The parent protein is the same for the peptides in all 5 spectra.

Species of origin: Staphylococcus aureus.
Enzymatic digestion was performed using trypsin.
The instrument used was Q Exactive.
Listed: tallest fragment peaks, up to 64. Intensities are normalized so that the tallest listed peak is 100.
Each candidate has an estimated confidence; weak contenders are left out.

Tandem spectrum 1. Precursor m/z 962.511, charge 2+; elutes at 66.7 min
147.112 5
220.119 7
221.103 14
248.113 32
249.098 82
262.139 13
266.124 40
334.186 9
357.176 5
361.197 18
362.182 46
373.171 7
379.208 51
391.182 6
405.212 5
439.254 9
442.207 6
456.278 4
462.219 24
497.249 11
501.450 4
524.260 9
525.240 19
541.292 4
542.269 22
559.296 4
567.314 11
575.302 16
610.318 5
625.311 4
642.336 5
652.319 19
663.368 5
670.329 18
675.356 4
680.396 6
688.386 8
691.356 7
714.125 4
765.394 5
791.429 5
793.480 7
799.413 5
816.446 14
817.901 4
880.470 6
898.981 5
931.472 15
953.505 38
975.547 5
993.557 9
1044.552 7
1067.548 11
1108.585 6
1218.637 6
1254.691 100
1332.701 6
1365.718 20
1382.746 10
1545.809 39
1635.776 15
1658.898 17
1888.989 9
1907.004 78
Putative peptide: QHIYQPLIDQLLAEDK [99%]
Ions assigned: 147.112 (y_1), 248.113 (b_2-H2O), 249.098 (b_2-NH3), 262.139 (y_2), 266.124 (b_2), 357.176 (int IDQ), 361.197 (b_3-H2O), 362.182 (b_3-NH3), 373.171 (y_3-H2O), 379.208 (b_3), 391.182 (y_3), 405.212 (int IYQ), 439.254 (int PLID), 462.219 (y_4), 524.260 (b_4-H2O), 525.240 (b_4-NH3), 542.269 (b_4), 567.314 (int PLIDQ), 575.302 (y_5), 642.336 (a_5), 652.319 (b_5-H2O), 670.329 (b_5), 675.356 (b_11++), 680.396 (int PLIDQL), 688.386 (y_6), 799.413 (y_7-NH3), 816.446 (y_7), 880.470 (b_7), 931.472 (y_8), 953.505 (parent-H2O++), 975.547 (b_8-H2O), 993.557 (b_8), 1044.552 (y_9), 1108.585 (b_9), 1218.637 (b_10-H2O), 1254.691 (y_11), 1332.701 (b_11-NH3), 1365.718 (y_12-NH3), 1382.746 (y_12), 1545.809 (y_13), 1658.898 (y_14)

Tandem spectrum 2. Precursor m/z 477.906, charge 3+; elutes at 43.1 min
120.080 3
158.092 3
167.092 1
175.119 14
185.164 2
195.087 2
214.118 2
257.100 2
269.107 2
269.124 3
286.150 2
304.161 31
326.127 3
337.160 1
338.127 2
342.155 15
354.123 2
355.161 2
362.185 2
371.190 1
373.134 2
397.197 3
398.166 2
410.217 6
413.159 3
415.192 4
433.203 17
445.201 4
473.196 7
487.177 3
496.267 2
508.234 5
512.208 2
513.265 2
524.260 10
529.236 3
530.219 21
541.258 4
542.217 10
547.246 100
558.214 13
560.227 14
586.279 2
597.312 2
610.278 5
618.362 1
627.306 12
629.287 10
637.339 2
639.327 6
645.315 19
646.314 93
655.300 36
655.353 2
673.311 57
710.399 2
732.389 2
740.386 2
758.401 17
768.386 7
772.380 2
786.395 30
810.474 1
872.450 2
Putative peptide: FGHMSLIVNEER [99%]
Ions assigned: 120.080 (imm. F), 158.092 (y_1-NH3), 167.092 (int GH-CO), 175.119 (y_1), 195.087 (int GH), 214.118 (int VN), 269.107 (int HM), 286.150 (y_2-H2O), 304.161 (y_2), 326.127 (int GHM), 337.160 (b_6++), 342.155 (b_3), 373.134 (int NEE), 413.159 (int GHMS), 415.192 (y_3-H2O), 433.203 (y_3), 445.201 (a_4), 473.196 (b_4), 529.236 (y_4-H2O), 530.219 (y_4-NH3), 542.217 (b_5-H2O), 547.246 (y_4), 560.227 (b_5), 629.287 (y_5-NH3), 645.315 (a_6), 646.314 (y_5), 655.300 (b_6-H2O), 673.311 (b_6), 758.401 (a_7), 768.386 (b_7-H2O), 786.395 (b_7)

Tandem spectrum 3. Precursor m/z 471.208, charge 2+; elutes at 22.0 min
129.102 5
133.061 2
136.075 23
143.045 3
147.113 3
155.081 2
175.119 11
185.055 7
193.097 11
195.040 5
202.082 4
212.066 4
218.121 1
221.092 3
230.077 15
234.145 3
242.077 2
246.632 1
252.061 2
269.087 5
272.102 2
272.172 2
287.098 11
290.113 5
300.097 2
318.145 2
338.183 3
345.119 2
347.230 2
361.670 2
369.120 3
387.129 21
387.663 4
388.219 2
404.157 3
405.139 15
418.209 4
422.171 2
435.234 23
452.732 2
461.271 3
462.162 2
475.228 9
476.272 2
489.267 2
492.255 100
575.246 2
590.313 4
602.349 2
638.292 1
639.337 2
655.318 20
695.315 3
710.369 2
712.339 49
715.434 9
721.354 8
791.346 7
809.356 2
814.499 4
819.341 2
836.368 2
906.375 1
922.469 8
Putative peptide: DNGYGPYR [99%]
Ions assigned: 136.075 (imm. Y), 155.081 (int GP), 175.119 (y_1), 193.097 (int GY-CO), 202.082 (a_2), 212.066 (b_2-H2O), 221.092 (int GY), 230.077 (b_2), 246.632 (y_4++), 269.087 (b_3-H2O), 287.098 (b_3), 318.145 (int YGP), 338.183 (y_2), 418.209 (y_3-NH3), 435.234 (y_3), 475.228 (y_4-NH3), 492.255 (y_4), 638.292 (y_5-NH3), 655.318 (y_5), 695.315 (y_6-NH3), 712.339 (y_6), 809.356 (y_7-NH3)

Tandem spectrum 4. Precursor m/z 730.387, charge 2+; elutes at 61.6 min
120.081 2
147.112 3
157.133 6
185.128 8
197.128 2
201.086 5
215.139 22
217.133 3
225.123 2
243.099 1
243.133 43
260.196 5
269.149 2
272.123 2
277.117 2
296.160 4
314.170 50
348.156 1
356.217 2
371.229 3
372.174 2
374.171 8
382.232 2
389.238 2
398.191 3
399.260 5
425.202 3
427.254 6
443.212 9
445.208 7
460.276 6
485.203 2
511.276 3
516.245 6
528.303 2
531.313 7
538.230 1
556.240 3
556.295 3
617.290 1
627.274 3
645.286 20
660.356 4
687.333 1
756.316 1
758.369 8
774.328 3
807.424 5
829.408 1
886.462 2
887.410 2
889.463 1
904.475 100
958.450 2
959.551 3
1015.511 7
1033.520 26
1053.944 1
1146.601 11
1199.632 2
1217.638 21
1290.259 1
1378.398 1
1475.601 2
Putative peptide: LEALEPFEAAEIK [99%]
Ions assigned: 120.081 (imm. F), 147.112 (y_1), 157.133 (int AL-CO), 185.128 (int AL), 201.086 (int EA), 215.139 (a_2), 225.123 (b_2-H2O), 243.133 (b_2), 260.196 (y_2), 272.123 (int EAA), 277.117 (int FE), 296.160 (b_3-H2O), 314.170 (b_3), 348.156 (int FEA), 371.229 (y_3-H2O), 374.171 (int EPF), 389.238 (y_3), 399.260 (a_4), 427.254 (b_4), 443.212 (int EALE), 445.208 (int PFEA), 460.276 (y_4), 516.245 (int PFEAA), 528.303 (a_5), 531.313 (y_5), 556.295 (b_5), 645.286 (int PFEAAE), 660.356 (y_6), 807.424 (y_7), 886.462 (y_8-H2O), 904.475 (y_8), 1015.511 (y_9-H2O), 1033.520 (y_9), 1146.601 (y_10), 1199.632 (y_11-H2O), 1217.638 (y_11)

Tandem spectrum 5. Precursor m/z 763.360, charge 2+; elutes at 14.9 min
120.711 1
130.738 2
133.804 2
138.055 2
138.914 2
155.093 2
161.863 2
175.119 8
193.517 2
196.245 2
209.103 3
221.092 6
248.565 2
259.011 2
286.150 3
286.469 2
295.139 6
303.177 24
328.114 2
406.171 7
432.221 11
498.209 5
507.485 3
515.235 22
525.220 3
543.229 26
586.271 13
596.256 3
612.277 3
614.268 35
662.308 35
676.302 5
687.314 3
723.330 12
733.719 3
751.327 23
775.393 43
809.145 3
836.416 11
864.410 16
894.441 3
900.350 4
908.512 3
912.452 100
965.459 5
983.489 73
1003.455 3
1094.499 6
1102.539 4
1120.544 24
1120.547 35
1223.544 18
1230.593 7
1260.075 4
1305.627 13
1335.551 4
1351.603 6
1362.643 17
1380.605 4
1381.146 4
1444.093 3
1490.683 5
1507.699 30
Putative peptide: YGGQHAHLTEEQR [99%]
Ions assigned: 175.119 (y_1), 209.103 (int HA), 221.092 (b_2), 286.150 (y_2-NH3), 303.177 (y_2), 406.171 (b_4), 432.221 (y_3), 515.235 (a_5), 525.220 (b_5-H2O), 543.229 (b_5), 586.271 (a_6), 596.256 (b_6-H2O), 612.277 (b_11++), 614.268 (b_6), 662.308 (y_5), 676.302 (b_12++), 723.330 (a_7), 751.327 (b_7), 775.393 (y_6), 836.416 (a_8), 864.410 (b_8), 894.441 (y_7-H2O), 912.452 (y_7), 965.459 (b_9), 983.489 (y_8), 1094.499 (b_10), 1102.539 (y_9-H2O), 1120.547 (y_9), 1223.544 (b_11), 1230.593 (y_10-H2O), 1305.627 (y_11), 1351.603 (b_12), 1362.643 (y_12)

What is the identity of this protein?
Glutamate--tRNA ligase (gltX, P67021).

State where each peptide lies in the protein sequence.
DNGYGPYR (77-84), QHIYQPLIDQLLAEDK (89-104), YGGQHAHLTEEQR (131-143), FGHMSLIVNEER (239-250), LEALEPFEAAEIK (418-430).

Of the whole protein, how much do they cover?
62 of the 484 residues, or 13%.